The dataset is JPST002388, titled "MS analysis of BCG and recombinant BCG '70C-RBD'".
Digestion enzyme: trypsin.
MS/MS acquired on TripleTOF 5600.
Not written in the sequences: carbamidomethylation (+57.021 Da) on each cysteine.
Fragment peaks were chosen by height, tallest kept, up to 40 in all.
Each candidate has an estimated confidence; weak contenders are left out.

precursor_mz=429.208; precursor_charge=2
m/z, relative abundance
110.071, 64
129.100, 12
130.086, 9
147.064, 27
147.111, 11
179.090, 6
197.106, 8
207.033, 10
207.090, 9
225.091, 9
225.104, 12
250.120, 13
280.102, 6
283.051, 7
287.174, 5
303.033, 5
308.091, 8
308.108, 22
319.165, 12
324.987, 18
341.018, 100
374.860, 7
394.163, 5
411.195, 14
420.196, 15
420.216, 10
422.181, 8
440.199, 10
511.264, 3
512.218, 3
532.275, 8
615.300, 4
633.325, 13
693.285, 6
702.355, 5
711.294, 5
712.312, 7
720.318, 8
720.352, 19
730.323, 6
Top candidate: HSTGGVGDK
Posterior probability: 99%
PTMs: none
Measured neutral mass: 856.401 Da
Fragment annotation:
110.07 imm H
130.09 y1-NH3
147.11 y1
197.11 a2
207.09 b2-H2O
319.17 y3
420.20 parent-H2O^2
422.18 b5-H2O
532.28 y6
615.30 y7-H2O
633.33 y7
693.29 b8-H2O
702.36 y8-H2O
711.29 b8
720.35 y8